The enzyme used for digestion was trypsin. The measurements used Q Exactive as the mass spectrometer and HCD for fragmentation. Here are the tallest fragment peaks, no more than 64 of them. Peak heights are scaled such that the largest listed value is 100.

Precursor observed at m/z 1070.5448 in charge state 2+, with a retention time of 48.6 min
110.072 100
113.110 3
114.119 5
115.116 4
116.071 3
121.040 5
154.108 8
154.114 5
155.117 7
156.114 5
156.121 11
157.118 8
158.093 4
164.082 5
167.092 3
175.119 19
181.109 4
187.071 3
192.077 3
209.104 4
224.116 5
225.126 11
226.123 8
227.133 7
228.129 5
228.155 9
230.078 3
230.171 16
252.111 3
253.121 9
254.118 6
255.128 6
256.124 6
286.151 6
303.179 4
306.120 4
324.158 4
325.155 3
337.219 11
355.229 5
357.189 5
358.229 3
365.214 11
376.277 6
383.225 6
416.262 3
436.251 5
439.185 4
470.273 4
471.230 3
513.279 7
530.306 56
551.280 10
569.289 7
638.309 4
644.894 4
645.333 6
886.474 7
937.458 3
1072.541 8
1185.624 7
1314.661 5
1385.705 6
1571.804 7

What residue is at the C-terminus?
R, that is, arginine.

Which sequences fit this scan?
(tmt)-H(ox)ADSVAELGEQIDNLQR [fairly high]

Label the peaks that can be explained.
175.119: y1, 303.179: y2, 416.262: y3, 530.306: y4, 645.333: y5, 886.474: y7, 1072.541: y9, 1185.624: y10, 1314.661: y11, 1385.705: y12, 1571.804: y14, 383.225: b1, 569.289: b3, 158.093: y1-17, 286.151: y2-17, 513.279: y4-17, 436.251: b2-18, 551.280: b3-18, 638.309: b4-18, 937.458: b7-18, 355.229: a1, 187.071: internal AD, 230.078: internal DN, 110.072: H immonium, 230.171: intact tag

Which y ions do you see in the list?
y1, y2, y3, y4, y5, y7, y9, y10, y11, y12 and y14.

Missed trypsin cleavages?
No missed sites.

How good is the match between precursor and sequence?
We calculate m/z 1070.5452, so the error is -0.4 ppm.